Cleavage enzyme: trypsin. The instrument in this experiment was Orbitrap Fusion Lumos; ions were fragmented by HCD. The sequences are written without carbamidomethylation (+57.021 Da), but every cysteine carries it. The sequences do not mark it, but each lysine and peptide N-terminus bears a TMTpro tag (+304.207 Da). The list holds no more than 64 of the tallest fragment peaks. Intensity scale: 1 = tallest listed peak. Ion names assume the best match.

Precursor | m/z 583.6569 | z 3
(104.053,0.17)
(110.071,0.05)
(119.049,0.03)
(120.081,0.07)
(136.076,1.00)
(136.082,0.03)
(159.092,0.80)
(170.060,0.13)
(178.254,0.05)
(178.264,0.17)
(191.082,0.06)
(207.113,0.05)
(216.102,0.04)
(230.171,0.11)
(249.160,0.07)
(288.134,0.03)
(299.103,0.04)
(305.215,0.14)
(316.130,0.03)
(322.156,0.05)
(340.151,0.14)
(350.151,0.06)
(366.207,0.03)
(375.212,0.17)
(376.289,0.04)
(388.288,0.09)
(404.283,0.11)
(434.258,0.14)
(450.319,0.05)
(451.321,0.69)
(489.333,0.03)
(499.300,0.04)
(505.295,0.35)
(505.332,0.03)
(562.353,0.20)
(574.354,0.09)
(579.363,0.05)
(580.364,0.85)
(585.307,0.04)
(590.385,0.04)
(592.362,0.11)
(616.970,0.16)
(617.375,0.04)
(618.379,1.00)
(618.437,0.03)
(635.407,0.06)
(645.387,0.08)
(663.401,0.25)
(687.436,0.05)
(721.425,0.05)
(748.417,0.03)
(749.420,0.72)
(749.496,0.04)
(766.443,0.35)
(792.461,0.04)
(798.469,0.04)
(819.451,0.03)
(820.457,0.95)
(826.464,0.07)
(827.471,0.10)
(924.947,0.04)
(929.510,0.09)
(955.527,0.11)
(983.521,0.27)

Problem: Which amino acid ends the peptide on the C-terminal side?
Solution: K (lysine).

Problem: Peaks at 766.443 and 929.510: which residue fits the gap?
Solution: A residue mass of 163.063, that of tyrosine (Y), matches the observed gap of 163.067.

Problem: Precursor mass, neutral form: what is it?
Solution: 1747.949 Da, calculated as (m/z − 1.00728) × 3.

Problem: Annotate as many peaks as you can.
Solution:
- y1, 451.321
- y2, 580.364
- y3, 766.443
- y4, 929.510
- b1, 434.258
- b2, 505.295
- b3, 618.379
- b4, 749.420
- b5, 820.457
- b6, 983.521
- y2-H2O, 562.353
- y3-NH3++, 375.212
- a3, 590.385
- a4, 721.425
- a5, 792.461
- a6, 955.527
- int. WE-CO, 288.134
- int. WE, 316.130
- int. YW-CO, 322.156
- int. YW, 350.151
- imm. M, 104.053
- imm. Y, 136.076
- imm. W, 159.092
- tag ion, 305.215

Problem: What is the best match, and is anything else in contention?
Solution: EALMAYWEK [0.99]

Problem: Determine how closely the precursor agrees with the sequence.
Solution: The theoretical value, m/z 583.6561, yields a relative error of +1.4 ppm.

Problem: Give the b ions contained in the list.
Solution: b1, b2, b3, b4, b5 and b6.

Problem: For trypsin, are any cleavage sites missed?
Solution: There are none.

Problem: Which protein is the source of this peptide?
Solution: Leiomodin-2 (Lmod2, Q3UHZ5), residues 67 to 75.